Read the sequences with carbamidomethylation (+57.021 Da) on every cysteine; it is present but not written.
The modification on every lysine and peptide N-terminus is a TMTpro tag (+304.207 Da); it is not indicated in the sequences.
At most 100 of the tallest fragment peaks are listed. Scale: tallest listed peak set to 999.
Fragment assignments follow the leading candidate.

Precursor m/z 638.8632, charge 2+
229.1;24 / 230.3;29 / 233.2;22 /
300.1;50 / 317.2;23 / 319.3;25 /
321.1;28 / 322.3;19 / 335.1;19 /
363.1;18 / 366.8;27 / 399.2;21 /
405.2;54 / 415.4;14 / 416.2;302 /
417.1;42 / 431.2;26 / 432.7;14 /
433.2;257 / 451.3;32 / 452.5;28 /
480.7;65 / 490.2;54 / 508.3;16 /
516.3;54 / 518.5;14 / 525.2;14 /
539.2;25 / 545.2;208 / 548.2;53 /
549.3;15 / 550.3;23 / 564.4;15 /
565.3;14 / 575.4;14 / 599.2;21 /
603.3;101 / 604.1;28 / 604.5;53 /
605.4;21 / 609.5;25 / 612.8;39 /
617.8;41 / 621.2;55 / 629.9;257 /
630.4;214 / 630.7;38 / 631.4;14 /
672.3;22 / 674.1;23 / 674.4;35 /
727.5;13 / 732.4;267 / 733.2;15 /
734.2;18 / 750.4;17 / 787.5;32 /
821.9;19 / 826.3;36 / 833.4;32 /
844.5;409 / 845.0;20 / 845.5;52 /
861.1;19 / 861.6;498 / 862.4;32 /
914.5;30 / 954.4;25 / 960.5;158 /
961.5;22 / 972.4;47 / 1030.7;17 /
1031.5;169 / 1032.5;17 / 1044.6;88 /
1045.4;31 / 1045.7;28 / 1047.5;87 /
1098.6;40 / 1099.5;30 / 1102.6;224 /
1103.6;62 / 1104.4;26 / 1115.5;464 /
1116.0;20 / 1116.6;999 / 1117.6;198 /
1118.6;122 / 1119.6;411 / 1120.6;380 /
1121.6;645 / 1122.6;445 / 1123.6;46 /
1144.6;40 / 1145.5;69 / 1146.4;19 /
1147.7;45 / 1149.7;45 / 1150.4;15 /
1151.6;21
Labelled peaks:
317.2: y3+ +AAR
416.2: y4+ +V
545.2: y5+ +E
674.4: y6+ +E
787.5: y7+ +L
844.5: y8+ +G
433.2: b1+ +Q
490.2: b2+ +G
603.3: b3+ +L
732.4: b4+ +E
861.6: b5+ +E
960.5: b6+ +V
1031.5: b7+ +A
1102.6: b8+ +A
229.1: y2-NH3+
399.2: y4-NH3+
405.2: a1+
629.9: precursor-H2O++
417.1: y4+ iso1
604.1: b3+ iso1
733.2: b4+ iso1
862.4: b5+ iso1
961.5: b6+ iso1
1032.5: b7+ iso1
1103.6: b8+ iso1
Putative peptide: QGLEEVAAR, 99%
Theoretical neutral mass: 1275.7108 Da
Precursor error: +0.9 ppm
Explained intensity: 36%
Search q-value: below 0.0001
Taxon: Streptomyces formicae
Order not shown by the fragments: none

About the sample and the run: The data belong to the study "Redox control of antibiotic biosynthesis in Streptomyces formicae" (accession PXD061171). Species sampled: Streptomyces formicae. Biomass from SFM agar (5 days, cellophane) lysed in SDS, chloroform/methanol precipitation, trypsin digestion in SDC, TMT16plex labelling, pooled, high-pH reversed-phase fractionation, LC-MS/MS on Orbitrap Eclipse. Sample details: material: whole-cell biomass; medium: SFM agar; time: 5 days growth. Digestion: trypsin. The measurements used Orbitrap Eclipse as the mass spectrometer and CID for fragmentation. Low-resolution MS/MS; allow 0.5 m/z on fragment masses.